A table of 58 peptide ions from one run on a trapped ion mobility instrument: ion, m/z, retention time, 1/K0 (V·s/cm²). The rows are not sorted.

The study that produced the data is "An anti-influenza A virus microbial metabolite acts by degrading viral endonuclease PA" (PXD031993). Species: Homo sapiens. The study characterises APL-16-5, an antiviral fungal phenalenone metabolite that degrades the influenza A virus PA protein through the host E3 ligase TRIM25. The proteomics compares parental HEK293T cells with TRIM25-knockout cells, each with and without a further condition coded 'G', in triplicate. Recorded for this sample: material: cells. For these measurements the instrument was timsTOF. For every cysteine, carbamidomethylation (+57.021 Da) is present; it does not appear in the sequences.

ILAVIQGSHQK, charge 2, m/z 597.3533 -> 1/K0 0.963, RT 19.7 min
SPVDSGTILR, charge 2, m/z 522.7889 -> 1/K0 0.863, RT 27.8 min
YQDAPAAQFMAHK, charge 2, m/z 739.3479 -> 1/K0 1.068, RT 27.7 min
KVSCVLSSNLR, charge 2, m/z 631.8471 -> 1/K0 0.948, RT 19.9 min
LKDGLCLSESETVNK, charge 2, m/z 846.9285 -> 1/K0 1.092, RT 26.4 min
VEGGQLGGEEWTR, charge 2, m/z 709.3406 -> 1/K0 0.983, RT 30.0 min
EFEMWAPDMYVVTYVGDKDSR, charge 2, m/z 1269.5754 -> 1/K0 1.324, RT 78.7 min
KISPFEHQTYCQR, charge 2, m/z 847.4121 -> 1/K0 1.077, RT 14.1 min
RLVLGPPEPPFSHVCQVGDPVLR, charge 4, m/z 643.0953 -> 1/K0 0.877, RT 59.2 min
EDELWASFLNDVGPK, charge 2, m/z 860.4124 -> 1/K0 1.089, RT 82.5 min
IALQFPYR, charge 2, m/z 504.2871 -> 1/K0 0.835, RT 52.7 min
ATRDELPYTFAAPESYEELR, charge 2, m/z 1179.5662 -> 1/K0 1.327, RT 58.3 min
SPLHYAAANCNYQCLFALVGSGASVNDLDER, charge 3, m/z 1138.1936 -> 1/K0 1.102, RT 76.2 min
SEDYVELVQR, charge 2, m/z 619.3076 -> 1/K0 0.923, RT 37.9 min
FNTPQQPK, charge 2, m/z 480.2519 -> 1/K0 0.827, RT 11.3 min
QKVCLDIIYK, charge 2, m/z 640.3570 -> 1/K0 0.947, RT 38.6 min
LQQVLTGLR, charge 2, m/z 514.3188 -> 1/K0 0.869, RT 35.9 min
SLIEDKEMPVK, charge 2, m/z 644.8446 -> 1/K0 0.992, RT 31.7 min
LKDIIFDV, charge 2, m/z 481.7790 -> 1/K0 0.826, RT 63.8 min
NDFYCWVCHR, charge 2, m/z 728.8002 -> 1/K0 0.998, RT 42.7 min
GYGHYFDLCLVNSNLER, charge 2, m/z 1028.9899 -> 1/K0 1.179, RT 60.7 min
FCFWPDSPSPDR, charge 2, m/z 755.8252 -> 1/K0 0.998, RT 61.1 min
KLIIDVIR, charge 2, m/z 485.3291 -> 1/K0 0.855, RT 43.4 min
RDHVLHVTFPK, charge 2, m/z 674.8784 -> 1/K0 1.001, RT 21.2 min
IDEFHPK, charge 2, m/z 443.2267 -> 1/K0 0.804, RT 10.7 min
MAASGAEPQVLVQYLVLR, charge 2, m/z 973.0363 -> 1/K0 1.157, RT 82.2 min
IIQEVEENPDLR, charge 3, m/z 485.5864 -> 1/K0 0.778, RT 26.7 min
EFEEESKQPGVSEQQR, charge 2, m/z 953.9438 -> 1/K0 1.148, RT 11.4 min
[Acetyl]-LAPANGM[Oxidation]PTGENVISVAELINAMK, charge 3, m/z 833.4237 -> 1/K0 0.968, RT 80.2 min
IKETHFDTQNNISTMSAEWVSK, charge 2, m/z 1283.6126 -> 1/K0 1.342, RT 43.7 min
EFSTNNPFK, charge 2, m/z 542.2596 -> 1/K0 0.865, RT 32.1 min
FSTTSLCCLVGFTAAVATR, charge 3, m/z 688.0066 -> 1/K0 0.979, RT 82.1 min
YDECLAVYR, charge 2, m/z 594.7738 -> 1/K0 0.913, RT 31.8 min
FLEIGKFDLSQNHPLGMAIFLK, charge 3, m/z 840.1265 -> 1/K0 1.036, RT 80.3 min
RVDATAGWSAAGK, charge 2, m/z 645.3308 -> 1/K0 0.948, RT 16.4 min
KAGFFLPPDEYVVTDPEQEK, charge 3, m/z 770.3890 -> 1/K0 0.944, RT 59.2 min
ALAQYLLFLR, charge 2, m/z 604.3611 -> 1/K0 0.930, RT 81.2 min
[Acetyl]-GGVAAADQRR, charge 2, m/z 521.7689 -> 1/K0 0.908, RT 15.3 min
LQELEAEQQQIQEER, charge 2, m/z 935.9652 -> 1/K0 1.124, RT 31.2 min
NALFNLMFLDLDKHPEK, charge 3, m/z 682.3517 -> 1/K0 0.872, RT 76.7 min
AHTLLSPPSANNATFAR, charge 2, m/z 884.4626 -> 1/K0 1.134, RT 36.0 min
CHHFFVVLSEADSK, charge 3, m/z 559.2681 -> 1/K0 0.817, RT 37.2 min
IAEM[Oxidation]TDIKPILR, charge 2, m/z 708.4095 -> 1/K0 1.034, RT 31.9 min
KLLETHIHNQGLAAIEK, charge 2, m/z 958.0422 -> 1/K0 1.179, RT 25.8 min
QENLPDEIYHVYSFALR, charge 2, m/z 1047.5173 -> 1/K0 1.208, RT 77.7 min
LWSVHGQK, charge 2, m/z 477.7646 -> 1/K0 0.860, RT 13.3 min
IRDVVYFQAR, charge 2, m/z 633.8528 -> 1/K0 0.960, RT 30.8 min
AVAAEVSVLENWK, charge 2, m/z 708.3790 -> 1/K0 1.021, RT 74.7 min
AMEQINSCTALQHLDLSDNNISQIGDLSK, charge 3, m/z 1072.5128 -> 1/K0 1.092, RT 66.9 min
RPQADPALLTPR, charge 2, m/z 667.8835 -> 1/K0 0.993, RT 24.5 min
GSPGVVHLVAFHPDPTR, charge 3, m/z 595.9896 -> 1/K0 0.897, RT 39.6 min
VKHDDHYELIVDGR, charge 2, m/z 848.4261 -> 1/K0 1.082, RT 19.3 min
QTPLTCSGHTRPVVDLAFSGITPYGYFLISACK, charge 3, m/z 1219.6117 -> 1/K0 1.164, RT 80.7 min
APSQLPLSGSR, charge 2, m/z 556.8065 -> 1/K0 0.858, RT 24.0 min
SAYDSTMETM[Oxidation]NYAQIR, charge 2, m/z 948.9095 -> 1/K0 1.127, RT 35.5 min
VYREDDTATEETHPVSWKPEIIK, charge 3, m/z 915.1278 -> 1/K0 1.041, RT 35.5 min
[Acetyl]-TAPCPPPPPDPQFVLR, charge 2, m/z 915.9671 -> 1/K0 1.131, RT 66.7 min
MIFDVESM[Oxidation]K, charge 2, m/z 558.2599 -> 1/K0 0.856, RT 40.1 min